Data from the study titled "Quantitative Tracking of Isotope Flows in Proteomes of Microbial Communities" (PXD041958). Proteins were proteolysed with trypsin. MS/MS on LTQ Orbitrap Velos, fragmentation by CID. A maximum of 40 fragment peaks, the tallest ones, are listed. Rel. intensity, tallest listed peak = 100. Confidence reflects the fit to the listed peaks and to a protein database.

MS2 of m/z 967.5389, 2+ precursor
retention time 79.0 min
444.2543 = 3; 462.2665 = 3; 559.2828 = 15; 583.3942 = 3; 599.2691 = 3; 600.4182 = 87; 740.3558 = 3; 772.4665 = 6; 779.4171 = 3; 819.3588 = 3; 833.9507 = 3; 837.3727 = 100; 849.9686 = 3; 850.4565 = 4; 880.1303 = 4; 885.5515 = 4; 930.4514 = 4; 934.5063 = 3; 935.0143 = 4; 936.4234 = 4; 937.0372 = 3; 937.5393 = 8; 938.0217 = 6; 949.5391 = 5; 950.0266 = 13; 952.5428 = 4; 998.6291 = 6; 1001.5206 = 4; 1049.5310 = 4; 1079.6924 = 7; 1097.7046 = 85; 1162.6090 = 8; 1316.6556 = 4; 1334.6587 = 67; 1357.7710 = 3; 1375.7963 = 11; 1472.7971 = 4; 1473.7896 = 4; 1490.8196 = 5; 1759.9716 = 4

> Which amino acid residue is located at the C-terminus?
Arginine, symbol R.

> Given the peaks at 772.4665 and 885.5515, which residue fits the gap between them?
Difference 113.0850, in line with leucine or isoleucine (L/I) (residue mass 113.0841).

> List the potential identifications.
SISRDYDVLIGDKLALR (0.99)

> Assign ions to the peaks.
600.42 → y5
772.47 → y7
885.55 → y8
998.63 → y9
1097.70 → y10
1375.80 → y12
1490.82 → y13
444.25 → b4
559.28 → b5
837.37 → b7
1049.53 → b9
1162.61 → b10
1334.66 → b12
1759.97 → b16
583.39 → y5-NH3
1079.69 → y10-H2O
1357.77 → y12-H2O
1472.80 → y13-H2O
1473.79 → y13-NH3
819.36 → b7-H2O
1316.66 → b12-H2O
779.42 → b14-H2O^2

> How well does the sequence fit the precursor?
Using the theoretical m/z of 967.5389, one obtains an error of 0.0 ppm.